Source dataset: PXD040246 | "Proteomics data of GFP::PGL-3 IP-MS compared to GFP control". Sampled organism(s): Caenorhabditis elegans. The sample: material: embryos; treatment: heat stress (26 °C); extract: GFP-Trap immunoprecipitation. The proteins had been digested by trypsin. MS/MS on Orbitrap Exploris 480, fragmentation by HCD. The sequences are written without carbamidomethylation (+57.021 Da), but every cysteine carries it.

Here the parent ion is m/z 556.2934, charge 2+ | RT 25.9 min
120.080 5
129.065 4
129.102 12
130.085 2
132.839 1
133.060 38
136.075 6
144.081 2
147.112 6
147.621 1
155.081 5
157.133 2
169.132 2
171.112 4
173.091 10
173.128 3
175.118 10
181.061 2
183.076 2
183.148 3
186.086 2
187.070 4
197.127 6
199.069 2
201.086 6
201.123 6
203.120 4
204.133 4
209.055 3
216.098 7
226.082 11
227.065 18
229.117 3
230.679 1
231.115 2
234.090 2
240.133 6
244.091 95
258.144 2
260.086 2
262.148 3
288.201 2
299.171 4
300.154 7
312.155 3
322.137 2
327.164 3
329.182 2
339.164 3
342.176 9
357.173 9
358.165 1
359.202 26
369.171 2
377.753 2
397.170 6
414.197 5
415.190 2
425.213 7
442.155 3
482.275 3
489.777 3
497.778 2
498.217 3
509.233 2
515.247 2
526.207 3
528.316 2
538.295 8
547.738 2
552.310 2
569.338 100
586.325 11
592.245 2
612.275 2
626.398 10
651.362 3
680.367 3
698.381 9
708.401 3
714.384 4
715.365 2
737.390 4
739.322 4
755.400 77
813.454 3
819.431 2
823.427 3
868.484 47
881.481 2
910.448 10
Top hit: DQLGEPIPSR
Estimated probability: 99%
Modified residues: none
Mass error: +4.8 ppm
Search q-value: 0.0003
Protein: Protein TALPID3 (CELE_F26G5.1, H2KYD9)
Location: 428-437
Annotation: 171.112 internal LG, 175.118 y1, 187.070 internal GE, 216.098 a2, 226.082 b2-H2O, 227.065 b2-NH3, 244.091 b2, 262.148 y2, 299.171 internal QLG, 300.154 internal LGE, 329.182 a3, 339.164 b3-H2O, 342.176 y3-NH3, 357.173 b3, 359.202 y3, 397.170 b4-NH3, 414.197 b4, 526.207 b5-NH3, 552.310 y5-NH3, 569.338 y5, 680.367 y6-H2O, 698.381 y6, 737.390 y7-H2O, 755.400 y7, 868.484 y8